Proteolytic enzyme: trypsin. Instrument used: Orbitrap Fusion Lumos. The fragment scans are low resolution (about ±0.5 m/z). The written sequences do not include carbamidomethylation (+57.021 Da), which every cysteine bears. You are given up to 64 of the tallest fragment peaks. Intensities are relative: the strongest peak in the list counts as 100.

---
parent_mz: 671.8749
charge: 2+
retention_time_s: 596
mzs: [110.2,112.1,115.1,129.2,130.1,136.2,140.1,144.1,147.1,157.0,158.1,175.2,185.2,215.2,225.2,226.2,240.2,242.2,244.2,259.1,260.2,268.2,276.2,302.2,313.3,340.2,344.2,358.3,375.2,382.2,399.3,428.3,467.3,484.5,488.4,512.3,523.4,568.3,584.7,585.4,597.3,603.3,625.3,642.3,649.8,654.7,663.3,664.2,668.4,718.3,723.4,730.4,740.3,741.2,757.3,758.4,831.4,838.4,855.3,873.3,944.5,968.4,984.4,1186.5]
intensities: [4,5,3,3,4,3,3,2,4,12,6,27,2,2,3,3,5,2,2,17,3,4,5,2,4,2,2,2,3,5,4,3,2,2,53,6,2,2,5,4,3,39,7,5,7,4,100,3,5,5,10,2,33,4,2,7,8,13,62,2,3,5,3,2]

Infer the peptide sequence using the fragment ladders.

The neutral mass of the precursor (m/z 671.8749, 2+) is 1341.735 Da.

Beginning at water plus a proton (19.018), read the y ions from the C-terminus:
y1 175.2: +156.2 = R
y2 276.2: +101.0 = T
y3 375.2: +99.0 = V
y4 488.4: +113.2 = L/I
y5 603.3: +114.9 = D
y6 718.3: +115.0 = D
y7 831.4: +113.1 = L/I
y8 944.5: +113.1 = L/I
y10 1186.5: +242.0 = a gap, perhaps E + L/I, or K/Q + N
How far from the last y ion to MH+? 156.2 = R

b ions in order from the N-terminus, measured from a proton (1.007):
b? 399.3: +398.3 = an unread stretch
b? 512.3: +113.0 = L/I
b? 625.3: +113.0 = L/I
b? 740.3: +115.0 = D
b? 855.3: +115.0 = D
b? 968.4: +113.1 = L/I
Final b -> MH+ less water: 356.3 = an unread stretch

These singly charged ions give only part of the sequence: R<242.0>LLDDLVTR. I and L are not distinguished.

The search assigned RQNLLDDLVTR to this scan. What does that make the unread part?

- QN: calculated 242.102, observed 242.0
Calculated mass 1341.736 Da; observed 1341.735 Da.

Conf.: very strong, 99%
Labelled peaks: y1 = 175.2, y2 = 276.2, y3 = 375.2, y4 = 488.4, y5 = 603.3, y6 = 718.3, y7 = 831.4, y8 = 944.5, y10 = 1186.5, b3 = 399.3, b4 = 512.3, b5 = 625.3, b6 = 740.3, b7 = 855.3, b8 = 968.4, y1-H2O = 157.0, y2-NH3 = 259.1, b2-NH3 = 268.2, b3-NH3 = 382.2, b6-NH3 = 723.4, b7-NH3 = 838.4, a1 = 129.2, a5 = 597.3, prec-H2O²⁺ = 663.3, b6 iso1 = 741.2